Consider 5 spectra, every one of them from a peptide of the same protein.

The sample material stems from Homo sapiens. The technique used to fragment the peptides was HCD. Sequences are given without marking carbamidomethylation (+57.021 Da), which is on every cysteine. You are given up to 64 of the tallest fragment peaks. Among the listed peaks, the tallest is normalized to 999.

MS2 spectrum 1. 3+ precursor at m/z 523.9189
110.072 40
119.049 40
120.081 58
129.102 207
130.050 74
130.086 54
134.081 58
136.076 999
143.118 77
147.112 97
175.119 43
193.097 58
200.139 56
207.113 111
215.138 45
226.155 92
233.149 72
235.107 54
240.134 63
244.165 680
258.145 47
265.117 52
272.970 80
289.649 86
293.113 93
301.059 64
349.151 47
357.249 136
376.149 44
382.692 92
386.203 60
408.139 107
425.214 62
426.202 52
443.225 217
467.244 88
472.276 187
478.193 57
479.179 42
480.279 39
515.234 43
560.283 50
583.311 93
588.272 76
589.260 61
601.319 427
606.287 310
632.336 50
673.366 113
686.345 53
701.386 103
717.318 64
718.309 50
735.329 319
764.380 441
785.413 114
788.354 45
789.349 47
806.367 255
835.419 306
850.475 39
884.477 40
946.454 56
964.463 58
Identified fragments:
147.112  y1 +K
244.165  y2 +P
357.249  y3 +L
472.276  y4 +D
601.319  y5 +E
764.380  y6 +Y
382.692  y6^2
835.419  y7 +A
964.463  y8 +E
258.145  b2 +KE
386.203  b3 +Q
443.225  b4 +G
606.287  b5 +Y
735.329  b6 +E
806.367  b7 +A
129.102  y1-H2O
130.086  y1-NH3
226.155  y2-H2O
583.311  y5-H2O
946.454  y8-H2O
240.134  b2-H2O
425.214  b4-H2O
426.202  b4-NH3
588.272  b5-H2O
589.260  b5-NH3
717.318  b6-H2O
718.309  b6-NH3
788.354  b7-H2O
207.113  int(AY-CO)
235.107  int(AY)
265.117  int(YE-CO)
293.113  int(YE)
349.151  int(QGY)
408.139  int(YED)
478.193  int(EQGY)
479.179  int(AYED)
136.076  Y immonium
Best match: KEQGYEAYEDLPK, 0.99

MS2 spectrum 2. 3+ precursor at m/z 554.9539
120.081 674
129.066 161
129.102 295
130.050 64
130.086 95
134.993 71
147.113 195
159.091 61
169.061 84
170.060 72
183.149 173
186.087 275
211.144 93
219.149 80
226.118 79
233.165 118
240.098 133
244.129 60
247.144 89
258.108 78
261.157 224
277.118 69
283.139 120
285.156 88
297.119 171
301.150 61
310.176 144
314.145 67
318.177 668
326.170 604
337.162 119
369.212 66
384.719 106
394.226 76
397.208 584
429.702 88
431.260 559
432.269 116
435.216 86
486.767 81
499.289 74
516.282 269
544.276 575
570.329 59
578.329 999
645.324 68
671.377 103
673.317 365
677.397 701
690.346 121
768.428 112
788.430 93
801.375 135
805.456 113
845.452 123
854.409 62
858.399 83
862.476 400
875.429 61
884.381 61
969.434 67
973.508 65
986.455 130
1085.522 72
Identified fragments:
147.113  y1 +K
261.157  y2 +N
318.177  y3 +G
431.260  y4 +L
578.329  y5 +F
677.397  y6 +V
805.456  y7 +Q
862.476  y8 +G
211.144  b2 +PL
326.170  b3 +D
397.208  b4 +A
544.276  b5 +F
673.317  b6 +E
801.375  b7 +Q
858.399  b8 +G
986.455  b9 +Q
1085.522  b10 +V
129.102  y1-H2O
130.086  y1-NH3
244.129  y2-NH3
301.150  y3-NH3
788.430  y7-NH3
845.452  y8-NH3
973.508  y9-NH3
969.434  b9-NH3
183.149  a2
369.212  a4
516.282  a5
645.324  a6
186.087  int(QG)
219.149  int(VF-CO)
240.098  int(EQ-H2O)
247.144  int(VF)
258.108  int(EQ)
277.118  int(FE)
285.156  int(GQV)
314.145  int(QGQ)
120.081  F immonium
Best match: PLDAFEQGQVFLGNK, 0.99

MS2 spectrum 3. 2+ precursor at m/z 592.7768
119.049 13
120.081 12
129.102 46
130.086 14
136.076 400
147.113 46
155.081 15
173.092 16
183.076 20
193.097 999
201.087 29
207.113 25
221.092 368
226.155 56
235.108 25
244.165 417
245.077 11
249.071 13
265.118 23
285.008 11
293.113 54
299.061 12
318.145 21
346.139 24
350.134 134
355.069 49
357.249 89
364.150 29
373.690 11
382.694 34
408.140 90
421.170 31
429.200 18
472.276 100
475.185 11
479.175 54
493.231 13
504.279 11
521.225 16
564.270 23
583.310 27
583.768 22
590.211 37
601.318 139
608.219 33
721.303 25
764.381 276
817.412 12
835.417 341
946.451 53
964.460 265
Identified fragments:
147.113  y1 +K
244.165  y2 +P
357.249  y3 +L
472.276  y4 +D
601.318  y5 +E
764.381  y6 +Y
382.694  y6^2
835.417  y7 +A
964.460  y8 +E
564.270  y9^2 +Y
221.092  b2 +GY
350.134  b3 +E
421.170  b4 +A
129.102  y1-H2O
130.086  y1-NH3
226.155  y2-H2O
583.310  y5-H2O
373.690  y6-H2O^2
817.412  y7-H2O
946.451  y8-H2O
193.097  a2
583.768  precursor-H2O^2
173.092  int(EA-CO)
183.076  int(EA-H2O)
201.087  int(EA)
207.113  int(AY-CO)
235.108  int(AY)
245.077  int(ED)
265.118  int(YE-CO)
293.113  int(YE)
346.139  int(YEA-H2O)
364.150  int(YEA)
408.140  int(YED)
479.175  int(AYED)
521.225  int(YEDL)
136.076  Y immonium
Best match: GYEAYEDLPK, 0.99

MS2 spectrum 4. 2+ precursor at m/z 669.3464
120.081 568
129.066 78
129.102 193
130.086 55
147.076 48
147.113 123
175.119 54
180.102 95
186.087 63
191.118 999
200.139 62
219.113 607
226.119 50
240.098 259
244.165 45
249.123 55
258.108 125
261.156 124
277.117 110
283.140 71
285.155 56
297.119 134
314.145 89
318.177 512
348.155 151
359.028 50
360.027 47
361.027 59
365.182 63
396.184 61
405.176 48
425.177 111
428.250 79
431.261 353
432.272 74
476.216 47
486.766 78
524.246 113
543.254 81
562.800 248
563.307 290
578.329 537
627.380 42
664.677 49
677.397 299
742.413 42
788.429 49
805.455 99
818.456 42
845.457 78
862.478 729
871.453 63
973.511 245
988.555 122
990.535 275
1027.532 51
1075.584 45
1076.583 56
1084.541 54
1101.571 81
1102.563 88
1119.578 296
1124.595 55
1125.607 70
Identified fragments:
147.113  y1 +K
261.156  y2 +N
318.177  y3 +G
431.261  y4 +L
578.329  y5 +F
677.397  y6 +V
805.455  y7 +Q
862.478  y8 +G
990.535  y9 +Q
1119.578  y10 +E
219.113  b2 +AF
348.155  b3 +E
476.216  b4 +Q
129.102  y1-H2O
130.086  y1-NH3
788.429  y7-NH3
845.457  y8-NH3
973.511  y9-NH3
1101.571  y10-H2O
191.118  a2
186.087  int(QG)
240.098  int(EQ-H2O)
249.123  int(FE-CO)
258.108  int(EQ)
277.117  int(FE)
285.155  int(GQV)
314.145  int(QGQ)
405.176  int(FEQ)
120.081  F immonium
Best match: AFEQGQVFLGNK, 0.99

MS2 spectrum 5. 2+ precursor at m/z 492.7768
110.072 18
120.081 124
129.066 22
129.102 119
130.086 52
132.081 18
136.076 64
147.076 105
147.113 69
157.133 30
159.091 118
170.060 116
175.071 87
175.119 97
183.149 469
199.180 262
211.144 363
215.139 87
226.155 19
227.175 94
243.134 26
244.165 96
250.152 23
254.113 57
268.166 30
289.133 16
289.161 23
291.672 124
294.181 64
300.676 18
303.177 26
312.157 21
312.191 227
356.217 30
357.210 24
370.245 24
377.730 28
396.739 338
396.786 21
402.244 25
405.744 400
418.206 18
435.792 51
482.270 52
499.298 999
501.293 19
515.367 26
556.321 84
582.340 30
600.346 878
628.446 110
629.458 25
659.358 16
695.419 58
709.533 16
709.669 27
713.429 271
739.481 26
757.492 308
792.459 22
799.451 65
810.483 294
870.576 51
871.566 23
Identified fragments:
175.119  y1 +R
289.161  y2 +N
402.244  y3 +L
499.298  y4 +P
250.152  y4^2
600.346  y5 +T
300.676  y5^2
713.429  y6 +L
810.483  y7 +P
405.744  y7^2
175.071  b2 +SS
482.270  y4-NH3
582.340  y5-H2O
291.672  y5-H2O^2
695.419  y6-H2O
396.739  y7-H2O^2
254.113  b3-H2O
147.076  a2
183.149  int(PL-CO)
211.144  int(PL)
215.139  int(LT)
294.181  int(PLT-H2O)
312.191  int(PLT)
Best match: SSPLTPLNR, 0.99

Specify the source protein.
Arf-GAP with dual PH domain-containing protein 2 (ADAP2, Q9NPF8).

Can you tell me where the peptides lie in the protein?
PLDAFEQGQVFLGNK (293-307), AFEQGQVFLGNK (296-307), KEQGYEAYEDLPK (307-319), GYEAYEDLPK (310-319), SSPLTPLNR (361-369).

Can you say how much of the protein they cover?
36 of 381 residues (9%).